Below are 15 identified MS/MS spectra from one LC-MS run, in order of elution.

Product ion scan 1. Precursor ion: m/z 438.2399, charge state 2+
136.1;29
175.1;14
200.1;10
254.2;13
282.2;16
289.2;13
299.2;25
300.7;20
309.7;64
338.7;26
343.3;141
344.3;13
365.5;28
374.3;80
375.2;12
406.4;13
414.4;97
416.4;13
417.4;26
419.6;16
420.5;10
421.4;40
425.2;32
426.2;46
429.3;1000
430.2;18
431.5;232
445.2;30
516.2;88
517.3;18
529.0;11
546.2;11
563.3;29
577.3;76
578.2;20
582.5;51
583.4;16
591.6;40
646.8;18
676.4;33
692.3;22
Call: QAVYAPAR 0.99
Bonds covered: 5 of 7; Protein's organism: Trypanosoma brucei
Ions assigned: 136.1: imm. Y; 299.2: b3+; 338.7: y6++; 343.3: y3+; 374.3: y7++; 414.4: y4+; 429.3: precursor-H2O++; 445.2: b4-NH3+; 516.2: b5-NH3+; 517.3: b5-NH3+ M+1; 577.3: y5+; 578.2: y5+ M+1; 676.4: y6+

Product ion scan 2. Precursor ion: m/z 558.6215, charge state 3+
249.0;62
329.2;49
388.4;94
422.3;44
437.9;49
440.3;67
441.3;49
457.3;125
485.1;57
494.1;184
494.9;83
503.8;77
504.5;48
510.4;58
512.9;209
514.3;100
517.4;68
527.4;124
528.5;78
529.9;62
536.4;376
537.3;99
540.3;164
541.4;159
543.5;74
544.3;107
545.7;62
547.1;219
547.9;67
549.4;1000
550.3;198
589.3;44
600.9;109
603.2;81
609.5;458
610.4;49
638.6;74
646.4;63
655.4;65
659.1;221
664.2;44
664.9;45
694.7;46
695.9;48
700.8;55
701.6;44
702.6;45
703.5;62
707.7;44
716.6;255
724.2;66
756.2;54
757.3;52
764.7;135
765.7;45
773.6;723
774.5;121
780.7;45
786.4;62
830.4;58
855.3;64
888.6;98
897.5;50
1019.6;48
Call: KNDVPTMNQEELKK 0.99
Bonds covered: 9 of 13; Protein's organism: Trypanosoma brucei
Ions assigned: 388.4: y3+; 440.3: b4-NH3+; 457.3: b4+; 517.4: y4+; 536.4: b5-H2O+; 537.3: b5-H2O+ M+1; 609.5: y10++; 646.4: y5+; 655.4: b6+; 659.1: y11++; 716.6: y12++; 764.7: b13++ or y13-H2O++; 773.6: y13++; 786.4: b7+; 888.6: y7+; 1019.6: y8+

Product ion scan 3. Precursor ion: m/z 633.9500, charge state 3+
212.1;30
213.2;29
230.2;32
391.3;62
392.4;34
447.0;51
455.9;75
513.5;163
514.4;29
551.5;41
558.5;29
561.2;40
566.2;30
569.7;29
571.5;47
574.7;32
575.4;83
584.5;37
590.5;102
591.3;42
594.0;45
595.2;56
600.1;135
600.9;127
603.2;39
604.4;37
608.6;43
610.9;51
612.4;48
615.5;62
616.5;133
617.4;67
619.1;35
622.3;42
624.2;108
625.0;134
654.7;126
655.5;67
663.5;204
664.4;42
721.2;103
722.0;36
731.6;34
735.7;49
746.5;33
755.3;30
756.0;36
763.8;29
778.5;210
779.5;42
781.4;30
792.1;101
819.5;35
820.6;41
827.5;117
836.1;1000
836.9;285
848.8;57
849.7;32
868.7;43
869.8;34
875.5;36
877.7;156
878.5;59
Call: TKDDDQGDDESRFPFK 0.99
Bonds covered: 7 of 15; Protein's organism: Trypanosoma brucei
Ions assigned: 212.1: b2-H2O+; 230.2: b2+; 513.5: y8++; 575.4: b5+; 590.5: y10-H2O++; 663.5: y11++; 721.2: y12++; 778.5: y13++; 781.4: y6+; 836.1: y14++; 875.5: b8+; 877.7: b15++

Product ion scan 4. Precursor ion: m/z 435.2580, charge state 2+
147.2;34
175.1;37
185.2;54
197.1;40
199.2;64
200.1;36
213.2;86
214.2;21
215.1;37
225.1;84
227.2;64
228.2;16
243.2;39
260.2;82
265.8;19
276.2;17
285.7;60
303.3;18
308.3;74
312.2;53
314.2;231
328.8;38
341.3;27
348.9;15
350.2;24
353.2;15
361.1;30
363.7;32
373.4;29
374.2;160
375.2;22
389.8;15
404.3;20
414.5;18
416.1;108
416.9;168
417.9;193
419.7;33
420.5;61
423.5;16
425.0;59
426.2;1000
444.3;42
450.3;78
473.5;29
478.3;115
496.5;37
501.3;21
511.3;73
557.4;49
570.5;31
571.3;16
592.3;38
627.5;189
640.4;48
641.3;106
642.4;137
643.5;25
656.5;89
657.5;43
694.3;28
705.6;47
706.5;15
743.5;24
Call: EIGPVNIK 0.98
Bonds covered: 6 of 7; Protein's organism: Trypanosoma brucei
Ions assigned: 147.2: y1+; 215.1: a2+; 225.1: b2-H2O+; 260.2: y2+; 314.2: y6++; 374.2: y3+; 375.2: y3+ M+1; 426.2: precursor-H2O++; 473.5: y4+; 478.3: b5-H2O+; 496.5: b5+; 570.5: y5+; 592.3: b6-H2O+; 627.5: y6+; 705.6: b7-H2O+

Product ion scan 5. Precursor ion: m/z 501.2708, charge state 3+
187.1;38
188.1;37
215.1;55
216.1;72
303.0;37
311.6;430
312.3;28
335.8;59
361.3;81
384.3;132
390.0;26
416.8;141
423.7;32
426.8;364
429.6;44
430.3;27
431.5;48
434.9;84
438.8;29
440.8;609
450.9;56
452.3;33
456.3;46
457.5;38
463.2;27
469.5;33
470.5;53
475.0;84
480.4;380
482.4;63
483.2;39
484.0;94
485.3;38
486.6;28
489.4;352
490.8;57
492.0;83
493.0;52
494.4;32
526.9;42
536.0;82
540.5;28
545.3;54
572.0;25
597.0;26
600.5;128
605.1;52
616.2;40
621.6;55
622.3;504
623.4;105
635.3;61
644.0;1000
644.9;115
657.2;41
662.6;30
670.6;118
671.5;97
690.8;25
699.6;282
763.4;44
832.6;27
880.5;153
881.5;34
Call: DVGRLEPIPSYAGK 0.90
Bonds covered: 5 of 13; Protein's organism: Trypanosoma brucei
Ions assigned: 215.1: b2+; 311.6: y6++; 384.3: b7++; 416.8: y8++; 440.8: b8++; 480.4: b9-H2O++; 489.4: b9++; 622.3: y6+; 623.4: y6+ M+1; 644.0: y12++; 670.6: b6+; 832.6: y8+; 880.5: b8+; 881.5: b8+ M+1

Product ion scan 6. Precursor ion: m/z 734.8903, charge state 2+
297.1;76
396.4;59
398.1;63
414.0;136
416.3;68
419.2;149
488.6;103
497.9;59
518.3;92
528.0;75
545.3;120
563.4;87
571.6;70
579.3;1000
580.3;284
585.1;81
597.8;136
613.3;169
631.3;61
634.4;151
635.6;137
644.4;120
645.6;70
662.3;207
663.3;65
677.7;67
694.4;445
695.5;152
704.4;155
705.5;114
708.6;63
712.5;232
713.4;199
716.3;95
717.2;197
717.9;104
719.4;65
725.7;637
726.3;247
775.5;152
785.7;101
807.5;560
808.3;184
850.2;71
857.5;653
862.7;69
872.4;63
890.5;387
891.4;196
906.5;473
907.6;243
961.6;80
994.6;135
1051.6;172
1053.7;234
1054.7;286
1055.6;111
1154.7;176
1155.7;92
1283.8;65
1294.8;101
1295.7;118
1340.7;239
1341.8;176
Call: KGETFVIDAAYVR 0.99
Bonds covered: 10 of 12; Protein's organism: Trypanosoma brucei
Ions assigned: 297.1: b3-H2O+; 398.1: b4-H2O+; 416.3: b4+; 419.2: y3-H2O+; 545.3: b5-H2O+; 563.4: b5+; 579.3: y5+; 580.3: y5+ M+1; 634.4: a6+; 644.4: b6-H2O+; 662.3: b6+; 663.3: b6+ M+1; 694.4: y6+; 695.5: y6+ M+1; 725.7: precursor-H2O++; 775.5: b7+; 807.5: y7+; 808.3: y7+ M+1; 872.4: b8-H2O+; 890.5: b8+; 891.4: b8+ M+1; 906.5: y8+; 907.6: y8+ M+1; 961.6: b9+; 1053.7: y9+; 1154.7: y10+; 1155.7: y10+ M+1; 1283.8: y11+; 1294.8: b12+; 1340.7: y12+; 1341.8: y12+ M+1

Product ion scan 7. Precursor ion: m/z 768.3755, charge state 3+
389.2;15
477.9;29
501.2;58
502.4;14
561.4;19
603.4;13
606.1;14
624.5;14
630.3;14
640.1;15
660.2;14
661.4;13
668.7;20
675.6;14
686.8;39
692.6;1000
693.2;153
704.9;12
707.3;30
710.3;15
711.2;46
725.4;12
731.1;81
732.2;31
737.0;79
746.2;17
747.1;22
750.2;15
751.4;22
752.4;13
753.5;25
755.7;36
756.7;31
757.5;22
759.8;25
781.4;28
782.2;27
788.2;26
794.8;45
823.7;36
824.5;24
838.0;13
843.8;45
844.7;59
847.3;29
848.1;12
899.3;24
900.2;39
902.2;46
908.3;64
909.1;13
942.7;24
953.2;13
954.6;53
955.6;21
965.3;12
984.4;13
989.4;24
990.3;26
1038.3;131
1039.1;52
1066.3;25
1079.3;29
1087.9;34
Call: IDPYQVDHLMHPNLEPGAEK 0.99
Bonds covered: 5 of 19; Protein's organism: Trypanosoma brucei
Ions assigned: 501.2: y5+; 502.4: y5+ M+1; 692.6: y18+++; 731.1: y19+++; 737.0: y13++; 954.6: y9+; 955.6: y9+ M+1; 1038.3: y18++

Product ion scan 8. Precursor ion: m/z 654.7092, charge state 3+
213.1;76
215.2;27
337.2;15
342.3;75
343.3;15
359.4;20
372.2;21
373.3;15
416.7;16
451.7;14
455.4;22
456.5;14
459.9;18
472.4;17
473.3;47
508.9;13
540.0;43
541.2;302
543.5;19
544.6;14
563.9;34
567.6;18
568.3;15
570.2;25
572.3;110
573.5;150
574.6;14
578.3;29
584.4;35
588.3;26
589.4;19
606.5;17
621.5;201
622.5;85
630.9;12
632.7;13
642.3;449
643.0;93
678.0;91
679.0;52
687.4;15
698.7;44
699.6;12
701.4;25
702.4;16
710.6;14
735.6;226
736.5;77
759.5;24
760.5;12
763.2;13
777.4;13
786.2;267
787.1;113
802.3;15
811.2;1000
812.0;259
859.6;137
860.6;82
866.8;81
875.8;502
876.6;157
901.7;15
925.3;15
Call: LVEPQLRPQAATDALLAR 0.99
Bonds covered: 7 of 17; Protein's organism: Trypanosoma brucei
Ions assigned: 213.1: b2+; 359.4: y3+; 455.4: y4-NH3+; 541.2: y15+++; 563.9: y11++; 642.3: y12++; 698.7: y13++; 701.4: b13-H2O++; 759.5: y7+; 760.5: y7+ M+1; 811.2: y15++; 866.8: y16-H2O++ or y16-NH3++; 875.8: y16++

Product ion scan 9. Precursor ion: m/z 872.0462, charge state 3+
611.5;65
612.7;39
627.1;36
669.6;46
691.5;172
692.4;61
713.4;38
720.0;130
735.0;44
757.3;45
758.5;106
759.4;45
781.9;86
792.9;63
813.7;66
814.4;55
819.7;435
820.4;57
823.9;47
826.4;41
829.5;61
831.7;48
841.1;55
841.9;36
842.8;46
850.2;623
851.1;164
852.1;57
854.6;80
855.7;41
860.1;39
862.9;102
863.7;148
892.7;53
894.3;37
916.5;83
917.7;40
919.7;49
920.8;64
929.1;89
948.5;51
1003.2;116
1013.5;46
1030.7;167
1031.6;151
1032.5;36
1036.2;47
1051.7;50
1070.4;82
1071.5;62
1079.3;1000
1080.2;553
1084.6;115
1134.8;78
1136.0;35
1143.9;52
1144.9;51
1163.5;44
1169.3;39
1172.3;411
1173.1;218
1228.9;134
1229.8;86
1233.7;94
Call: SALGEPFEHFHESDDSAFYIC(cam)R 0.99
Bonds covered: 12 of 21; Protein's organism: Trypanosoma brucei
Ions assigned: 611.5: y4+; 627.1: b11++; 691.5: b12++; 720.0: y17+++; 735.0: b13++; 758.5: y5+; 759.4: y5+ M+1; 781.9: y19+++; 819.7: y20+++; 823.9: y13++; 829.5: y6+; 850.2: b15++; 916.5: y7+; 917.7: y7+ M+1; 929.1: b17++; 1030.7: y16++; 1079.3: y17++; 1172.3: y19++; 1228.9: y20++; 1233.7: y10+

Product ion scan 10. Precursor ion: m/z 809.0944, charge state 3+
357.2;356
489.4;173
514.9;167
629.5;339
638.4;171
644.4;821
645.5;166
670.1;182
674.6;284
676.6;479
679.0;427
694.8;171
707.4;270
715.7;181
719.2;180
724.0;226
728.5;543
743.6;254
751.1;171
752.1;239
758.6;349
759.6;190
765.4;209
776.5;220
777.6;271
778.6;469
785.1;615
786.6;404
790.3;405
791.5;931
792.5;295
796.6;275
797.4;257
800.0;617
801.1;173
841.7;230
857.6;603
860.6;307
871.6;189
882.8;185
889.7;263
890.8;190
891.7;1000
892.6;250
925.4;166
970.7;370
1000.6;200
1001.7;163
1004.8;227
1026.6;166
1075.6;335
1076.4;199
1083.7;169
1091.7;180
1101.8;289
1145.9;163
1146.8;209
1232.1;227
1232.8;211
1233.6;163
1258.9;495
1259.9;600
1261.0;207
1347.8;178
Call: DANAERETIEAGVVINVPVTATR 0.90
Bonds covered: 9 of 22; Protein's organism: Trypanosoma brucei
Ions assigned: 629.5: b12++; 644.4: y6+; 645.5: y6+ M+1; 670.1: b13-H2O++; 679.0: b13++; 728.5: b14++; 743.6: y7+; 785.1: b15++; 786.6: b7+; 857.6: y8+; 891.7: b17++; 970.7: y9+; 1000.6: b9+; 1001.7: b9+ M+1; 1075.6: b21++

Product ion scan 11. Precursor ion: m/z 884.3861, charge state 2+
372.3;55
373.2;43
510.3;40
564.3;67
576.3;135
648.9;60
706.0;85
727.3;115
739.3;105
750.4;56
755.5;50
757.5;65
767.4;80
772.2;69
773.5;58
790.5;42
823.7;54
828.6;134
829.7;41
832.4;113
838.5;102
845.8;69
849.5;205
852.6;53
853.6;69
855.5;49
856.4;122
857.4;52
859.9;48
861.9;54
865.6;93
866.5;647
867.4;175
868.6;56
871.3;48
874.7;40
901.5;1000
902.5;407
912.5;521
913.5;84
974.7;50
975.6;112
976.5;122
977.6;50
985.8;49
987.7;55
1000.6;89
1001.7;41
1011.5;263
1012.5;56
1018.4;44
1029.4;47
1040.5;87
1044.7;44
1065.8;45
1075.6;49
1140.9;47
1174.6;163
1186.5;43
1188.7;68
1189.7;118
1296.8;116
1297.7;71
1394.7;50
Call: EWDYYVGQYSAQMK 0.90
Bonds covered: 6 of 13; Protein's organism: Trypanosoma brucei
Ions assigned: 564.3: y5+; 576.3: b4-H2O+; 727.3: y6+; 739.3: b5-H2O+; 838.5: b6-H2O+ or y7-NH3+; 855.5: y7+; 856.4: b6+; 857.4: b6+ M+1; 912.5: y8+; 913.5: y8+ M+1; 1011.5: y9+; 1012.5: y9+ M+1; 1174.6: y10+; 1186.5: b9-H2O+

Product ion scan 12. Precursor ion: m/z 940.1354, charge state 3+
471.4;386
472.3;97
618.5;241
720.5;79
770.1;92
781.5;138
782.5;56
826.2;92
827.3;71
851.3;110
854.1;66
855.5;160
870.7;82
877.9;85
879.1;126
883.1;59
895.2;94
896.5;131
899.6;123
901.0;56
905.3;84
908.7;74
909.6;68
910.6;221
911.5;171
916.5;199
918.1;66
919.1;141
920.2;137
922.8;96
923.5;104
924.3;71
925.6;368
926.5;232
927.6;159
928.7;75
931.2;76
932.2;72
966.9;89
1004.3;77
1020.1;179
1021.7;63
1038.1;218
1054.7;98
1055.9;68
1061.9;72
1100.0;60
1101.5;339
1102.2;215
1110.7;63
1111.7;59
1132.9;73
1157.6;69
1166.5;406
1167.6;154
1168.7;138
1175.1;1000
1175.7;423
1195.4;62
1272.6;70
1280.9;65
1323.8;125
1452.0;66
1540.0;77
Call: VADLSQNHGVSSIMVIGGSGQYFPQAR 0.99
Bonds covered: 7 of 26; Protein's organism: Trypanosoma brucei
Ions assigned: 471.4: y4+; 472.3: y4+ M+1; 618.5: y5+; 720.5: b14++; 770.1: b15++; 781.5: y6+; 782.5: y6+ M+1; 899.6: y17++; 905.3: b9-NH3+; 918.1: b19-H2O++; 1021.7: b10+; 1101.5: b22++; 1110.7: y10+; 1280.9: y12+

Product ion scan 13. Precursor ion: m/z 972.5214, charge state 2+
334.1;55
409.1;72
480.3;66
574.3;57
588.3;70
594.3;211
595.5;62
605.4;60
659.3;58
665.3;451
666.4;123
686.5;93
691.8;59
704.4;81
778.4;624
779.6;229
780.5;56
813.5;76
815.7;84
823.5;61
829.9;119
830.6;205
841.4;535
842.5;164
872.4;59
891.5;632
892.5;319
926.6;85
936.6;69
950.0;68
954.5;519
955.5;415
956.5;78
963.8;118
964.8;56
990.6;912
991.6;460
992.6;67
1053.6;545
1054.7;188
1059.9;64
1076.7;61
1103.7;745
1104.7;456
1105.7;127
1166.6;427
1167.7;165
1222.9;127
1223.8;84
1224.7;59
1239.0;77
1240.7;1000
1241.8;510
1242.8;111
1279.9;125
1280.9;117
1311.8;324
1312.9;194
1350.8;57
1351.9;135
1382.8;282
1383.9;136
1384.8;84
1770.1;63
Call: VGEFEAAHLVILANAFSR 0.99
Bonds covered: 11 of 17; Protein's organism: Trypanosoma brucei
Ions assigned: 480.3: y4+; 594.3: y5+; 595.5: y5+ M+1; 605.4: a6+; 665.3: y6+; 666.4: y6+ M+1; 704.4: b7+; 778.4: y7+; 779.6: y7+ M+1; 813.5: a8+; 823.5: b8-H2O+; 829.9: y15++; 841.4: b8+; 842.5: b8+ M+1; 891.5: y8+; 892.5: y8+ M+1; 936.6: b9-H2O+; 954.5: b9+; 963.8: precursor-H2O++; 990.6: y9+; 991.6: y9+ M+1; 1053.6: b10+; 1054.7: b10+ M+1; 1103.7: y10+; 1104.7: y10+ M+1; 1166.6: b11+; 1167.7: b11+ M+1; 1240.7: y11+; 1241.8: y11+ M+1; 1279.9: b12+; 1280.9: b12+ M+1; 1311.8: y12+; 1312.9: y12+ M+1; 1350.8: b13+; 1382.8: y13+; 1383.9: y13+ M+1

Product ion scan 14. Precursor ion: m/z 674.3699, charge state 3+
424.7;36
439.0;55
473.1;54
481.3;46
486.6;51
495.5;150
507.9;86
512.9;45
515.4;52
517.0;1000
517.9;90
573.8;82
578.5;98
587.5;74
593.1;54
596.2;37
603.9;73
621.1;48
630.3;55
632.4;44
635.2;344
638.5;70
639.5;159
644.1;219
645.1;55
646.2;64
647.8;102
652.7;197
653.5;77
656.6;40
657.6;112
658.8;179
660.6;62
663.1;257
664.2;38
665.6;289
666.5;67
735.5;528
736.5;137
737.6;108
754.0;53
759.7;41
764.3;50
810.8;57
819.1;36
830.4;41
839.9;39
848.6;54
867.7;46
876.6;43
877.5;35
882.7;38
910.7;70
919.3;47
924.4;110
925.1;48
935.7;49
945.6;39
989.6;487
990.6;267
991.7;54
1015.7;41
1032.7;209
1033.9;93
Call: NPLIHDWLPSIGYQVLR 0.99
Bonds covered: 7 of 16; Protein's organism: Trypanosoma brucei
Ions assigned: 495.5: b8++; 507.9: y9-H2O++; 515.4: y4+; 517.0: y9++; 573.8: y10++; 578.5: b10-H2O++; 635.2: b11-H2O++; 644.1: b11++; 657.6: y11-H2O++; 735.5: y6+; 736.5: y6+ M+1; 848.6: y7+; 876.6: b7+; 924.4: b16++; 935.7: y8+; 989.6: b8+; 990.6: b8+ M+1; 1032.7: y9+; 1033.9: y9+ M+1

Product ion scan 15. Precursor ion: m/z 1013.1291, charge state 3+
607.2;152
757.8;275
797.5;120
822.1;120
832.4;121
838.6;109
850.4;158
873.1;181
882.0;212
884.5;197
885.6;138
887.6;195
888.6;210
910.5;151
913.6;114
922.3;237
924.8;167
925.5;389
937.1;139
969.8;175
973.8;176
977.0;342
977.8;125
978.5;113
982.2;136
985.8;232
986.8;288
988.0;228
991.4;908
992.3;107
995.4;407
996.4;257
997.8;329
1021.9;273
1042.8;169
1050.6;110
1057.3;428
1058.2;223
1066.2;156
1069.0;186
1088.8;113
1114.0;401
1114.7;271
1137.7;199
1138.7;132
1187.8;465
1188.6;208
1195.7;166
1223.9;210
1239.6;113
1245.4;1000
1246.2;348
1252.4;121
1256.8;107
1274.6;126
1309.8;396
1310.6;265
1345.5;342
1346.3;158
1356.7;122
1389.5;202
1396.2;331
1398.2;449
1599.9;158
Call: SC(cam)TAEDFNAAQDQTELQFALSHITDPK 0.99
Bonds covered: 13 of 26; Protein's organism: Trypanosoma brucei
Ions assigned: 797.5: y7+; 910.5: y8+; 922.3: y16++; 925.5: b8+; 978.5: b9-H2O+ or y26-H2O+++; 1021.9: y18++; 1057.3: y19++; 1114.0: y20++; 1187.8: y21++; 1195.7: b11+; 1239.6: y11-NH3+; 1245.4: y22++; 1256.8: y11+; 1309.8: y23++; 1345.5: y24++; 1396.2: y25++; 1599.9: y14+

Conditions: The sample comes from Trypanosoma brucei brucei TREU927. Reduction (TCEP), alkylation (iodoacetamide), Lys-C and trypsin digestion, Sep-Pak tC18 cleanup; LC-MS/MS on LTQ Orbitrap Elite, 120,000 resolution MS1, ion trap fragmentation. The sample: strain: TREU927; material: affinity-purified mitoribosomal small subunit assembly intermediate. Proteins were subjected to digestion with trypsin. Mass spectrometer: LTQ Orbitrap Elite. The fragment scans are low resolution (about ±0.5 m/z).